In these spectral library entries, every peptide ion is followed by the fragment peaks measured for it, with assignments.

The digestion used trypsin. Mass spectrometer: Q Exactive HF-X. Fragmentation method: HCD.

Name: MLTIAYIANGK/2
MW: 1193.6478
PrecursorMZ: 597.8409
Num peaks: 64
104.05 191 immonium M
120.08 369
129.10 133 y1-H2O
136.08 82 immonium Y
147.11 62 y1
157.14 50 int. IA-CO
169.14 61
172.12 223
185.13 81 int. IA
187.15 272 int. LT-CO
197.13 79 int. LT-H2O
199.18 51
201.13 83
201.16 180
204.14 115 y2
215.14 177 int. LT
217.14 999 a2
219.15 170
227.18 43
229.16 41
235.11 47 int. AY
242.15 147
243.14 129
245.14 350 b2
284.20 40
286.18 77 int. TIA
301.16 54 y3-NH3
310.22 71
314.17 63
318.18 139 y3
319.16 77
327.24 55
328.17 276 b3-H2O
346.18 243 b3
348.20 92 int. IAY
353.18 67
355.24 90
356.22 84
371.20 208
389.22 200 y4
390.20 104
395.23 45
413.26 80
421.25 42
439.26 87
441.26 58 b4-H2O
449.25 53 int. TIAY
456.28 105
466.28 50
484.28 196
502.31 132 y5
503.29 62
552.35 46
571.33 40
665.37 234 y6
666.36 106
707.39 46
719.38 45 y7-NH3
736.41 438 y7
737.40 247
772.40 60
849.49 143 y8
950.54 285 y9
966.49 110
Conf.: high

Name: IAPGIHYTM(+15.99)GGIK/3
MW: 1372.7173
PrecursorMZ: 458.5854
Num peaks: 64
104.05 98 immonium M
110.07 320 immonium H
120.08 198
129.10 618 y1-H2O
130.09 369 y1-NH3
136.08 307 immonium Y
143.12 311
147.11 782 y1
155.08 350
157.14 920 a2
171.12 98
173.13 88
175.12 142
185.09 113
185.13 505 b2
185.17 85
201.13 93
203.12 83
211.11 138
213.09 268
213.16 99
218.15 112
221.13 999
244.17 141
246.19 138
249.13 188
260.20 94 y2
268.17 109 int. PGI
283.15 88
284.15 145
295.19 86
326.17 134
368.70 86
374.25 90 y4
375.88 167
377.24 139
386.74 151
391.21 83
397.21 401 y11^3+
405.23 234 int. PGIH
429.73 176 y8-CH4SO^2+
460.28 98
461.73 360 y8^2+
477.25 223
514.79 96 y10-CH4SO^2+
546.79 186 y10^2+
554.31 88
558.33 111 y6-CH4SO
562.82 93
563.31 629 y11-CH4SO^2+
589.33 784
595.31 743 y11^2+
598.83 89 y12-CH4SO^2+
622.33 190 y6
630.83 145 y12^2+
662.36 97
703.43 178
721.40 218 y7-CH4SO
736.40 213
785.39 244 y7
818.45 227
858.46 157 y8-CH4SO
922.46 182 y8
930.42 96
Conf.: high

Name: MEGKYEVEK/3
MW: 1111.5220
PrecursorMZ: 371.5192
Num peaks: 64
101.07 48
102.06 77 immonium E
104.05 445 immonium M
110.07 223
111.05 66
120.08 136
129.06 140
129.10 626 y1-H2O
130.09 190 y1-NH3
132.08 59
136.08 177 immonium Y
147.07 44
147.11 264 y1
158.10 40
159.11 71
175.12 181
183.15 55
186.13 69
188.08 104
212.11 43
217.55 46
226.09 40
233.10 125 a2
233.65 40
240.14 45
243.11 41
258.15 128 y2-H2O
276.16 67 y2
282.13 999
284.17 62
293.12 51
296.13 243
300.93 90
321.16 106
325.65 70
330.64 67
338.19 228
339.65 77
346.50 47
355.52 76
357.14 92
363.68 42
366.18 999
369.21 86
369.71 126
375.23 81 y3
379.70 44
408.19 45
418.35 41
426.73 132 y7^2+
437.26 159
454.19 78
460.22 55
482.25 290 y8-H2O^2+
491.25 47 y8^2+
504.27 71 y4
506.28 46
524.29 440
532.28 64
563.26 42
591.25 79
646.33 135
667.34 201 y5
688.34 47
Conf.: high

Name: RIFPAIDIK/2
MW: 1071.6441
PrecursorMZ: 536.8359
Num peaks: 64
101.11 16 immonium K
110.07 20
120.08 85 immonium F
129.10 308 y1-H2O
130.09 151 y1-NH3
136.08 140
143.12 23
147.11 403 y1
157.14 17
175.12 25
183.12 20
199.18 27
200.14 44
201.13 36 int. ID-CO
216.10 26
227.18 19
228.14 27
229.12 28 int. ID
233.10 32
242.19 118 y2-H2O
250.12 35
260.20 939 y2
261.09 51
261.16 17 int. IF
278.12 999
281.05 23
299.07 40
300.93 35
309.18 80
311.20 28
312.20 23
322.18 19
325.19 18
339.21 17
346.18 27
355.20 19
357.22 109 y3-H2O
363.21 17
367.20 17
373.19 22
374.24 186
375.23 33 y3
385.21 47
391.20 222
397.21 32 int. PAID
407.19 41
416.04 16
417.27 30 b3
418.72 18
418.78 17
502.27 41
503.26 22
519.30 57
520.28 124
528.32 25 parent-NH3^2+
585.36 84 b5
621.39 58
656.41 19 y6
670.45 37 a6
698.45 40 b6
741.49 22
796.44 34 b7-NH3
813.47 601 b7
926.56 62 b8
Conf.: high

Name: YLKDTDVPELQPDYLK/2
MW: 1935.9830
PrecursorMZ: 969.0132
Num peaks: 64
120.08 75
122.51 40
129.10 578 y1-H2O
130.09 28 y1-NH3
136.08 97 immonium Y
147.12 87 y1
242.19 57 y2-H2O
244.13 75 int. KD
249.16 157 a2
260.20 65 y2
277.16 55 b2
300.94 95
309.18 246
345.18 37 int. KDT
376.15 59
405.26 33 b3
423.27 112 y3
431.18 54 int. DTDV
442.20 33
460.21 72 int. KDTD
468.25 78 int. PELQ
489.24 31 int. PDYL
520.28 159 b4
541.27 47
559.28 258
569.08 62
571.08 51
621.33 76 b5
635.35 566 y5
672.36 47
674.36 49
680.34 29 int. PELQPD
736.36 162 b6
746.38 67 y6-NH3
748.37 57
763.41 68 y6
807.43 63
817.42 57 b7-H2O
821.94 29 y14-H2O^2+
830.94 317 y14^2+
835.43 354 b7
837.90 49
876.50 72 y7
887.48 51 y15^2+
917.47 26
951.48 50
956.49 44
960.00 70 parent-H2O^2+
960.98 36
1005.54 33 y8
1026.53 35
1061.53 30 b9
1094.54 26
1102.59 999 y9
1174.62 45 b10
1201.66 162 y10
1302.67 109 b11
1316.69 99 y11
1331.63 27
1365.67 30
1417.74 109 y12
1514.75 41 b13
1532.76 188 y13
1660.87 32 y14
Conf.: high

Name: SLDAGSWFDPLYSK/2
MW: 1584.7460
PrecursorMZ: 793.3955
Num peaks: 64
101.07 278
110.07 93
120.08 581 immonium F
129.10 191 y1-H2O
130.09 52 y1-NH3
136.08 144 immonium Y
143.12 167
147.11 149 y1
159.11 103
171.12 165
173.13 671 a2
187.07 64 int. DA
187.11 72
200.14 56
201.13 386 b2
211.15 49 int. PL
214.12 71
223.11 245 int. YS-CO
228.14 59
229.12 85 int. LD
233.17 814
234.15 178 y2
251.11 55 int. YS
261.16 192
289.16 88
299.18 350
300.95 116
309.18 67
312.16 72
313.12 55
316.15 388 b3
332.20 68
335.16 61
397.21 126 y3
416.23 118
426.20 54 b5-H2O
513.23 76 b6-H2O
607.35 554 y5
644.33 201
660.91 73
696.44 238
699.84 51
722.38 148 y6
753.94 163
803.48 192
853.01 58
860.42 96
869.45 199 y7
881.53 98
904.98 83
910.04 999
966.58 53
975.44 126
1040.56 65
1041.10 48
1055.54 168 y8
1088.54 100
1142.56 81 y9
1185.60 57
1189.57 245 b11
1199.59 228 y10
1270.62 77 y11
1288.65 96
1385.65 90 y12
Conf.: high